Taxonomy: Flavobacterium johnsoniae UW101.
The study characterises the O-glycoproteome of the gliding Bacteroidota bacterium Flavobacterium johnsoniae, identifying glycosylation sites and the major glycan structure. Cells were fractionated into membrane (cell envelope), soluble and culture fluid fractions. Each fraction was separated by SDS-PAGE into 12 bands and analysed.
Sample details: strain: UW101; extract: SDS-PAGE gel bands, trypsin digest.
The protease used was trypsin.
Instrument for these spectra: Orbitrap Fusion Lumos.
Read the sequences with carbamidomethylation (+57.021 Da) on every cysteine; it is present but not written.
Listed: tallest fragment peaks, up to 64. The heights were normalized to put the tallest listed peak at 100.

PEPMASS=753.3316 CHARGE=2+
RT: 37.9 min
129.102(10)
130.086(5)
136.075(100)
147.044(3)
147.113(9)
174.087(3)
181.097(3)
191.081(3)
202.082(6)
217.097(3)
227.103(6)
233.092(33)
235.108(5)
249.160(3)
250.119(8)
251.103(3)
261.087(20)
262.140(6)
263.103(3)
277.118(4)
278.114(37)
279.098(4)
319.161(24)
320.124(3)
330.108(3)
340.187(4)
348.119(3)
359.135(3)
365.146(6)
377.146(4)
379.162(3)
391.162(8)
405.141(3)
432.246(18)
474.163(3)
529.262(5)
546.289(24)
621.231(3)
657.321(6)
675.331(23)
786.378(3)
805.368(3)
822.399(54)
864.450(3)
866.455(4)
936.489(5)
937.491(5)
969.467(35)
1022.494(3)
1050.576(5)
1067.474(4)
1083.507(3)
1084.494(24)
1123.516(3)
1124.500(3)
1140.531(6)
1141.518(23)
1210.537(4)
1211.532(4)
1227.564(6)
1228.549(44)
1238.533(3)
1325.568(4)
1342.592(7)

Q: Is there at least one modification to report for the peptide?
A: Yes, the peptide carries deamidation on N5.

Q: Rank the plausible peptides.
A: YNSGN(+0.98)FFENLGDK
Probability correct: 98%

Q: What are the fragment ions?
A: 147.113 y1 | 262.140 y2 | 319.161 y3 | 432.246 y4 | 546.289 y5 | 675.331 y6 | 822.399 y7 | 969.467 y8 | 1084.494 y9 | 1141.518 y10 | 1228.549 y11 | 1342.592 y12 | 278.114 b2 | 365.146 b3 | 129.102 y1-H2O | 130.086 y1-NH3 | 529.262 y5-NH3 | 657.321 y6-H2O | 805.368 y7-NH3 | 1067.474 y9-NH3 | 1123.516 y10-H2O | 1124.500 y10-NH3 | 1210.537 y11-H2O | 1211.532 y11-NH3 | 1325.568 y12-NH3 | 261.087 b2-NH3 | 348.119 b3-NH3 | 405.141 b4-NH3 | 250.119 a2 | 174.087 internal-NS-CO | 202.082 internal-NS | 235.108 internal-N(+0.98)F-CO | 263.103 internal-N(+0.98)F | 277.118 internal-FE | 320.124 internal-GN(+0.98)F | 391.162 internal-FEN | 136.075 immonium Y